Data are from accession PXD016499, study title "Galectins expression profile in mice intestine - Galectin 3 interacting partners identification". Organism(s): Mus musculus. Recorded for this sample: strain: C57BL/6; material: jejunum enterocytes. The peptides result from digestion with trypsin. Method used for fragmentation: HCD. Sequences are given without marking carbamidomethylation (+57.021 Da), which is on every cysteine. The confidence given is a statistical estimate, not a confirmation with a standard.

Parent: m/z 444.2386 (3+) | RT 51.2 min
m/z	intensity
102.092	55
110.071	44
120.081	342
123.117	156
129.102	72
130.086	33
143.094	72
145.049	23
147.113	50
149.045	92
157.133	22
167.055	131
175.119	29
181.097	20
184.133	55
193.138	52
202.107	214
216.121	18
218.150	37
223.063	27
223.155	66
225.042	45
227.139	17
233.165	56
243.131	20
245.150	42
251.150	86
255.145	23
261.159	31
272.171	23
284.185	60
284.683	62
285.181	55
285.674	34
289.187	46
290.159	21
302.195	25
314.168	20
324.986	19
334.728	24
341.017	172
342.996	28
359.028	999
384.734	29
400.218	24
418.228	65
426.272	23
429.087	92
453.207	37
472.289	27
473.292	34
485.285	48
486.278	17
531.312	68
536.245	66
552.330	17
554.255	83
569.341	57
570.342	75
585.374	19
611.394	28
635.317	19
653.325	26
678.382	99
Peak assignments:
m/z 110.071: H immonium
m/z 120.081: F immonium
m/z 129.102: y1-H2O
m/z 130.086: y1-NH3
m/z 147.113: y1
m/z 218.150: y2
m/z 223.155: a2
m/z 251.150: b2
m/z 289.187: y3
m/z 314.168: internal LEA
m/z 400.218: y4-H2O
m/z 418.228: y4
m/z 453.207: b4
m/z 531.312: y5
m/z 536.245: b5-H2O
m/z 554.255: b5
m/z 635.317: b6-H2O
m/z 653.325: b6
m/z 678.382: y6
ID: HISDTVFLEAAK
P(correct): 0.99
Calculated mass: 1329.6929 Da; Matched intensity: 29%; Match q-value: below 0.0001; Source protein: NAD-dependent malic enzyme, mitochondrial (Me2, Q99KE1); Position in protein: 485-496; Precursor neutral mass: 1329.694 Da; Stretches of unproven order: H1-I2, S3-D4